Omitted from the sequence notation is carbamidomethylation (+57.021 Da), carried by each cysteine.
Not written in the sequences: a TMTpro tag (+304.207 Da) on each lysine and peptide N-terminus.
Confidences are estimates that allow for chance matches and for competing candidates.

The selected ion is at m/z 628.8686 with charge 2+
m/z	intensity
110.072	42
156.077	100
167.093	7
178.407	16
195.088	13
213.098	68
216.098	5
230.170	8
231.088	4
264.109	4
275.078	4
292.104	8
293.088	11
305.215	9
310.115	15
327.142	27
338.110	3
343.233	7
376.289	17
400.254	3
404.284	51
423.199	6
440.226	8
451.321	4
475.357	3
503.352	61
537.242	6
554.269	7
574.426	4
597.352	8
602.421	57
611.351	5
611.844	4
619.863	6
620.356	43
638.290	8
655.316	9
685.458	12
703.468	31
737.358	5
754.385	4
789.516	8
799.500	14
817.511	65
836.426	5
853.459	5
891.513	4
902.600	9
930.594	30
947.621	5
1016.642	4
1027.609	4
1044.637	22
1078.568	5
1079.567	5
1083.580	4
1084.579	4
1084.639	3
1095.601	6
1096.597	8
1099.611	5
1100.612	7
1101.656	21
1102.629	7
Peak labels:
110.072	imm. H
156.077	y1
195.088	y2-18
213.098	y2
216.098	int(TN)
305.215	intact tag
310.115	y3-17
327.142	y3
376.289	a1
404.284	b1
423.199	y4-17
440.226	y4
475.357	a2
503.352	b2
537.242	y5-17
554.269	y5
574.426	a3
602.421	b3
619.863	precursor-18^2
620.356	precursor-17^2
638.290	y6-17
655.316	y6
685.458	b4-18
703.468	b4
737.358	y7-17
754.385	y7
789.516	a5
799.500	b5-18
817.511	b5
836.426	y8-17
853.459	y8
902.600	a6
930.594	b6
1016.642	a7
1027.609	b7-17
1044.637	b7
1084.639	b8-17
1101.656	b8
Possible peptides:
1. VVVTNLNGH: high, 99%
Theoretical neutral mass: 1255.7209 Da
Error: +1.4 ppm
Share of listed intensity explained: 84%
Measured neutral mass: 1255.723 Da
Specificity: one end was not made by the enzyme

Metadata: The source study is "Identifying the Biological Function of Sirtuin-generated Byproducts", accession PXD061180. Origin (species): Homo sapiens. Recorded for this sample: strain: HCT116; material: cell lysate; extract: soluble fraction after 48-58 °C heat gradient; multiplexed treatments: water control, O-acetyl-ADP-ribose, ADP-ribose, nicotinamide, NAD, AMP (1 mM each). The digestion used trypsin. The peptide ions were fragmented by HCD; the mass spectrometer was Orbitrap Fusion Lumos.